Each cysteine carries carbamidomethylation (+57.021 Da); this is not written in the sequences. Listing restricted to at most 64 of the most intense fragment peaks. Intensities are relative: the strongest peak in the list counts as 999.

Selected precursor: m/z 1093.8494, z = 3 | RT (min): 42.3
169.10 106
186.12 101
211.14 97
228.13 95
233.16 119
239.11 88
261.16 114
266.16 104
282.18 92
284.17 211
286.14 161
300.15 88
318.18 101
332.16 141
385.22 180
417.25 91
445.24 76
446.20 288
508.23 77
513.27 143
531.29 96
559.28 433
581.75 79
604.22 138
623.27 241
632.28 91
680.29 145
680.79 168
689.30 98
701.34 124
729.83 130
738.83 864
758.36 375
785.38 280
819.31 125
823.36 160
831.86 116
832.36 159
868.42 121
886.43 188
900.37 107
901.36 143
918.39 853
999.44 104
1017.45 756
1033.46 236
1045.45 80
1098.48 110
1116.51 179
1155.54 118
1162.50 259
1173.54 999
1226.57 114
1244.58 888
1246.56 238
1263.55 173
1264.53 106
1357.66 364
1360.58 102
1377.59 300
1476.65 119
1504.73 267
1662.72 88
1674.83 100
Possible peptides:
  PIAYNPETM(ox)ETNVEGLFLAGVVCGGMQTHK | 70%
  IPAYNPETM(ox)ETNVEGLFLAGVVCGGMQTHK | 5%
The order of two neighbouring residues is in doubt.
Fragment assignments for the leading candidate:
- b2+, 211.14
- AGV internal, 228.13
- LF-CO internal, 233.16
- TH internal, 239.11
- LF internal, 261.16
- y2-H2O+, 266.16
- b3+, 282.18
- y2+, 284.17
- VEG internal, 286.14
- EGL internal, 300.15
- GLF internal, 318.18
- y3+, 385.22
- a4+, 417.25
- b4+, 445.24
- AYNP internal, 446.20
- y4+, 513.27
- a5+, 531.29
- b5+, 559.28
- PETM(ox)E internal, 604.22
- y6+, 701.34
- y7+, 758.36
- b7+, 785.38
- b8-H2O+, 868.42
- b8+, 886.43
- y8-H2O+, 900.37
- y8-NH3+, 901.36
- y8+, 918.39
- y9-H2O+, 999.44
- y9+, 1017.45
- b9+, 1033.46
- y11-H2O+, 1155.54
- b10+, 1162.50
- y11+, 1173.54
- y12-H2O+, 1226.57
- y12+, 1244.58
- b11+, 1263.55
- y13+, 1357.66
- b12+, 1377.59
- b13+, 1476.65
- y14+, 1504.73
- b15+, 1662.72
- y16+, 1674.83

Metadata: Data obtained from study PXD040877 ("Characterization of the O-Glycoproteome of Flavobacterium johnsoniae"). Sample species: Flavobacterium johnsoniae UW101. Experimental condition: strain: UW101; material: soluble fraction; extract: SDS-PAGE gel bands, trypsin digest. The digestion used trypsin. These spectra were measured on Orbitrap Fusion Lumos.